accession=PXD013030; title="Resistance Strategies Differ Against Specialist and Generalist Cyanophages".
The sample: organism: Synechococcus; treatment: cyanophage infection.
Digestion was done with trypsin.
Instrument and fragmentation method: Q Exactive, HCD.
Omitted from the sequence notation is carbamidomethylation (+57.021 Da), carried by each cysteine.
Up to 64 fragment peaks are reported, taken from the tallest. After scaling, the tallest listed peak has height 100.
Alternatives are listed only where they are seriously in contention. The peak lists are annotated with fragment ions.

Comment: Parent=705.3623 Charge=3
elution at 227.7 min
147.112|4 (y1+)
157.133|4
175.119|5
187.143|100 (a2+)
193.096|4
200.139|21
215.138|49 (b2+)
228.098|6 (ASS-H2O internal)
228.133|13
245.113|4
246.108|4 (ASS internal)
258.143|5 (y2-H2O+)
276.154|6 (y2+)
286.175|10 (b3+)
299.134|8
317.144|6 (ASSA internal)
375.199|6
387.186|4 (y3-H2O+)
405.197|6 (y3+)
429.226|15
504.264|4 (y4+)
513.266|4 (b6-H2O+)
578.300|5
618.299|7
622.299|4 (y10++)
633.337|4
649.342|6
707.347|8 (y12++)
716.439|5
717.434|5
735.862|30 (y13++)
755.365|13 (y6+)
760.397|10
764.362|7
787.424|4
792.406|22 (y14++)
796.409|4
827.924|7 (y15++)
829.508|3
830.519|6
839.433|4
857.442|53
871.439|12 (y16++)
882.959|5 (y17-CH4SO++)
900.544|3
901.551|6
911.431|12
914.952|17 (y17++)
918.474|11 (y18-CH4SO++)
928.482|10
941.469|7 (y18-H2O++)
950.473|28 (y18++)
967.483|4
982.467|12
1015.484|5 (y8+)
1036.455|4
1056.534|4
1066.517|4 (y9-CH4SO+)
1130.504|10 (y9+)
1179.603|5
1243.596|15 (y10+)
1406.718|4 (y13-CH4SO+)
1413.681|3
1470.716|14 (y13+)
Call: TLASSAIGGILDM[+15.9949]IHNVEEK
Probability: 99%
Next best: n/a
Molecular formula: C90H152N24O32S
Explained intensity: 61%
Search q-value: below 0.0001
Precursor neutral mass: 2113.065 Da
Order not fixed by the main ion series: T1-L2, G9-I10, M13-I14, H15-N16
Probably co-isolated: NLFADLLATTQAPSATATGPR [z=3] - 175.12: y1+ | 228.13: b2+ | 375.20: b3+ | 857.44: y9+ | 928.48: y10+ | 1056.53: y11+